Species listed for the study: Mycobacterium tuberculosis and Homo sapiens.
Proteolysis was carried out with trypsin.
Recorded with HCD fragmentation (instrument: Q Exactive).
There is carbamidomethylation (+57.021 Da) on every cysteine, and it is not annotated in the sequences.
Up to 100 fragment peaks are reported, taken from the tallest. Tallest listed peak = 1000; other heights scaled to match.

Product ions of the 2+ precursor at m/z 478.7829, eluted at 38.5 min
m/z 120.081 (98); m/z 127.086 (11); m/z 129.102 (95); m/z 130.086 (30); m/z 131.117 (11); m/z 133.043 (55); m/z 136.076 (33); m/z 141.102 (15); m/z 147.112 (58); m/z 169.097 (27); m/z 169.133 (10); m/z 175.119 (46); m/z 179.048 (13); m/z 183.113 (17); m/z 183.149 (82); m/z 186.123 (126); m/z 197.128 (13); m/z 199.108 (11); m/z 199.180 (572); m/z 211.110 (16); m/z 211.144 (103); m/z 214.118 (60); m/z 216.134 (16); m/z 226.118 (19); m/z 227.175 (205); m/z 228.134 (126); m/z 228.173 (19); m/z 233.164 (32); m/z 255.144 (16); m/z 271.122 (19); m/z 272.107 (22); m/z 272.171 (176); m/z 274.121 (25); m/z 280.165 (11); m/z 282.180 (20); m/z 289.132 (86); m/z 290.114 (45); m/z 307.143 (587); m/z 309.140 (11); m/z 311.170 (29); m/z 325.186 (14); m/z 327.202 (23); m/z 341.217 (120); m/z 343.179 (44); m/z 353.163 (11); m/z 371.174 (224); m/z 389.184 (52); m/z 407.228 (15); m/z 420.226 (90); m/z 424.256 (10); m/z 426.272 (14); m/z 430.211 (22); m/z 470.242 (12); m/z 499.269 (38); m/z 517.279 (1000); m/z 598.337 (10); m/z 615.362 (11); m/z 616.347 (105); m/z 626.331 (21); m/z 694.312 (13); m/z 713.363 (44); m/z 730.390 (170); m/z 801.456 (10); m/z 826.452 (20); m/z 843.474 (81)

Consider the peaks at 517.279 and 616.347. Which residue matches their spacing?
The spacing of 99.068 matches valine (V), whose residue mass is 99.068.

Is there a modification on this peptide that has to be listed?
No, none.

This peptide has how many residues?
A total of 8 residues.

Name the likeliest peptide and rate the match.
ILNVPLCK - very strong, 99%

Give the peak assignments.
y1-H2O: 129.102
y1-NH3: 130.086
immonium C(cam): 133.043
y1: 147.112
internal-VP-CO: 169.133
internal-PL-CO: 183.149
internal-NV-CO: 186.123
internal-VP: 197.128
a2: 199.180
internal-PL: 211.144
internal-NV: 214.118
b2: 227.175
internal-LN: 228.134
internal-LC: 274.121
y2-H2O: 289.132
y2-NH3: 290.114
y2: 307.143
internal-NVP: 311.170
internal-LNV: 327.202
b3: 341.217
internal-PLC: 371.174
y3: 420.226
internal-LNVP: 424.256
internal-VPLC: 470.242
y4-H2O: 499.269
y4: 517.279
y5: 616.347
y6-NH3: 713.363
y6: 730.390
y7-NH3: 826.452
y7: 843.474

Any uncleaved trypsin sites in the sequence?
No, none.

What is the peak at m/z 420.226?
Ion y3 is the peak at m/z 420.226: the last 3 residues (LCK), charge 1+.